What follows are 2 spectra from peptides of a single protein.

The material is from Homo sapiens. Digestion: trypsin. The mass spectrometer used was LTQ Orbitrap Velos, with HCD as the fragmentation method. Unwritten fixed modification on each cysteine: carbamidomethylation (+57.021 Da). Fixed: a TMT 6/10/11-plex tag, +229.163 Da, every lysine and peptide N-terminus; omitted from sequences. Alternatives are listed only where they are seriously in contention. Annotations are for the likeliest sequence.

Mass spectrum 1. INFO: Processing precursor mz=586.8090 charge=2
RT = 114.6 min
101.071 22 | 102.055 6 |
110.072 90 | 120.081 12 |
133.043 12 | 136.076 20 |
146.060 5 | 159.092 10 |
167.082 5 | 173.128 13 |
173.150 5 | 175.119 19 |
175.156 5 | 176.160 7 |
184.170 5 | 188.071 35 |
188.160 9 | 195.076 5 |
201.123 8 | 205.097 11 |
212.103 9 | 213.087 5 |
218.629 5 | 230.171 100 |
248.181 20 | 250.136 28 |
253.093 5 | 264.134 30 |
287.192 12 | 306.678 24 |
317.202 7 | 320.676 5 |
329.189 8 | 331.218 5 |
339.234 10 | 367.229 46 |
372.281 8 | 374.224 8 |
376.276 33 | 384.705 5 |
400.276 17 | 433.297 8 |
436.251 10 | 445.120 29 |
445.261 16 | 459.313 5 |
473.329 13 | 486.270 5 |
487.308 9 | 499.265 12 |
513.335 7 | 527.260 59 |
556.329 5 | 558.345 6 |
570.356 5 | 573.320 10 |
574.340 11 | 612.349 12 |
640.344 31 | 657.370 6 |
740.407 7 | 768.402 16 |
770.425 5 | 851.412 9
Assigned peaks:
230.171,whole tag
110.072,immonium H
527.260,b2
367.229,b1
640.344,b3
101.071,immonium Q
768.402,b4
133.043,immonium C(cam)
612.349,a3
499.265,a2
205.097,y1
159.092,immonium W
339.234,a1
740.407,a4
384.705,b4 2+
Hits: {"HCLQTVW": 0.95}

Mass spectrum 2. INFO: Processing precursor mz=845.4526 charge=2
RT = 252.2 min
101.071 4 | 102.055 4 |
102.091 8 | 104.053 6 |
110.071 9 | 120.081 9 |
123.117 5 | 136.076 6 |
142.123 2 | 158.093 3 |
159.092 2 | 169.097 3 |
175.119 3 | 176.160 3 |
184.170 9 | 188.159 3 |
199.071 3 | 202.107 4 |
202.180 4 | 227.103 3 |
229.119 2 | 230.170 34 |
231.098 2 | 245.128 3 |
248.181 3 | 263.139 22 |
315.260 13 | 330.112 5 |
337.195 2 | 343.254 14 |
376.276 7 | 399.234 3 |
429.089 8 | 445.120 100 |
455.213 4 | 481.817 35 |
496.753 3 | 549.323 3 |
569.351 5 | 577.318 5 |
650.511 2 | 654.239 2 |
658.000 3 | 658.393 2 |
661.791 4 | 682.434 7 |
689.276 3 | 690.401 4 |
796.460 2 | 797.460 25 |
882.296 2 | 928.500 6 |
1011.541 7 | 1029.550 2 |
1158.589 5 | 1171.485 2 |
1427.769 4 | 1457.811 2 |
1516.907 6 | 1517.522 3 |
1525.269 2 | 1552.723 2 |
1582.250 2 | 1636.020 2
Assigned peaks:
230.170,whole tag
797.460,b5
263.139,y2
343.254,b1
315.260,a1
120.081,immonium F
1011.541,b7-H2O
682.434,b4
104.053,immonium M
928.500,b6
569.351,b3
1158.589,b8
102.055,immonium E
1427.769,b11
455.213,internal PELD
245.128,y2-H2O
1029.550,b7
Hits: {"IPELDMTEVVAPF": 0.99}

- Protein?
  Prosaposin (PSAP, P07602).

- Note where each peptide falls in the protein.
  HCLQTVW (47-53), IPELDMTEVVAPF (159-171).

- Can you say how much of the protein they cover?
  20 of 524 residues covered (4%).